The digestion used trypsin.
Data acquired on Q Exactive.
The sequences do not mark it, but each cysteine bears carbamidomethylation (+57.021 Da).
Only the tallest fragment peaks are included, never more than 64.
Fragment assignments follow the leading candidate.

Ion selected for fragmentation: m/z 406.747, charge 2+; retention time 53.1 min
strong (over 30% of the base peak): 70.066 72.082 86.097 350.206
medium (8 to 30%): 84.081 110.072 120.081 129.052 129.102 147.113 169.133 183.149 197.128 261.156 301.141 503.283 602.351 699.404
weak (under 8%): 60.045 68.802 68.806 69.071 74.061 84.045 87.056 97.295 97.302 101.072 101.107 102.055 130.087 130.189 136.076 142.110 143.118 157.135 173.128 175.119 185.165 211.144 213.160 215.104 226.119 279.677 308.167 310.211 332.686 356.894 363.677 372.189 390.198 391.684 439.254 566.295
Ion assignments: 147.113 -> y1 +K, 503.283 -> y4 +EVQ, 602.351 -> y5 +V, 699.404 -> y6 +P, 350.206 -> y6^2, 211.144 -> b2 +IP, 310.211 -> b3 +V, 439.254 -> b4 +E, 129.102 -> y1-18, 130.087 -> y1-17, 183.149 -> a2, 169.133 -> int(PV-28), 197.128 -> int(PV), 70.066 -> immonium P, 72.082 -> immonium V, 84.045 -> immonium E-18, 84.081 -> immonium K-17, 86.097 -> immonium L/I, 101.072 -> immonium Q, 101.107 -> immonium K, 102.055 -> immonium E
Candidate: IPVEVQK
Confidence: fairly high
Could also be: -
Bond coverage: 5 of 6; Measured neutral mass: 811.479 Da; Order not fixed by the main ion series: V5-Q6